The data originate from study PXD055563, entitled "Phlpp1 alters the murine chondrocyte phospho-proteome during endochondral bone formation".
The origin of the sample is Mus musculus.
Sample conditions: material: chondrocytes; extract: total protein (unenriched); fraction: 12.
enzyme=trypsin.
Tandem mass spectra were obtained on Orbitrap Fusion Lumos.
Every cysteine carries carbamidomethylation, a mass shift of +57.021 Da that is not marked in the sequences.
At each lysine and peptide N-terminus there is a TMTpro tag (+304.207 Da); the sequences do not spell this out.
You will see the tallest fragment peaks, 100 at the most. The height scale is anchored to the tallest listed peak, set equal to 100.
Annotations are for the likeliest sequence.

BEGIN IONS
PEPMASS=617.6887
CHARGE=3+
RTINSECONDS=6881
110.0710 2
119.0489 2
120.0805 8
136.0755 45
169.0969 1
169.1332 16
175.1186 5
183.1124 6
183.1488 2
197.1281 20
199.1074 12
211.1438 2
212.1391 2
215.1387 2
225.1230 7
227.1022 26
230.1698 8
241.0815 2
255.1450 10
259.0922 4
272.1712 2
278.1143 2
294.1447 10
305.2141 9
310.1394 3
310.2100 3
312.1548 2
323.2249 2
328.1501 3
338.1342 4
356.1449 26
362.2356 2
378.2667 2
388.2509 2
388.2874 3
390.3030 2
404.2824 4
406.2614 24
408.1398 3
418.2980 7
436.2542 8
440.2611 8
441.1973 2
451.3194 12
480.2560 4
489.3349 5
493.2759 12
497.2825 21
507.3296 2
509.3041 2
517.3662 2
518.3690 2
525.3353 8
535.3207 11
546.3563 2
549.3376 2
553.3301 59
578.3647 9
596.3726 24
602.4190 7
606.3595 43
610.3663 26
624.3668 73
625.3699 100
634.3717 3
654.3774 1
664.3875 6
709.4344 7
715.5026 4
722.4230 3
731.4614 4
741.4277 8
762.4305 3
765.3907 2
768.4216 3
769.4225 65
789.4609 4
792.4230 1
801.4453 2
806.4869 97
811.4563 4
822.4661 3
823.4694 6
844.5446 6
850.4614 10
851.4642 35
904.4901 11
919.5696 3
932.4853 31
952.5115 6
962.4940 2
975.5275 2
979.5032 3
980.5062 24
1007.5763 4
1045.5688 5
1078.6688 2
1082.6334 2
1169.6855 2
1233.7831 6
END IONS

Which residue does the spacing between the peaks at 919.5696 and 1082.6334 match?
The gap is 163.0638, which matches tyrosine (Y), residue mass 163.0633.

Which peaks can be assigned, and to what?
y1 +R at 175.1186, y2 +P at 272.1712, y4 +PA at 440.2611, y5 +G at 497.2825, y6 +L at 610.3663, y7 +V at 709.4344, y8 +P at 806.4869, y9 +I at 919.5696, y10 +Y at 1082.6334, b1 +M at 436.2542, b2 +G at 493.2759, b3 +I at 606.3595, b4 +Y at 769.4225, b5 +Y at 932.4853, b6 +I at 1045.5688, y2-NH3 at 255.1450, y5-NH3 at 480.2560, y8-NH3 at 789.4609, a3 at 578.3647, a4 at 741.4277, a5 at 904.4901, int IPV at 310.2100, int PVLGPA at 535.3207, imm(Y) at 136.0755, whole tag at 305.2141

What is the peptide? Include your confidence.
MGIYYIPVLGPAPR
Estimated probability: 0.99
Next best: none

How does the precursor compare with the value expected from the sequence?
theoretical_mz=617.6889; error=-0.3 ppm.

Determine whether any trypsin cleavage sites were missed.
Count: 0.

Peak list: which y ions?
y1, y2, y4, y5, y6, y7, y8, y9 and y10.

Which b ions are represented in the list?
b1, b2, b3, b4, b5 and b6.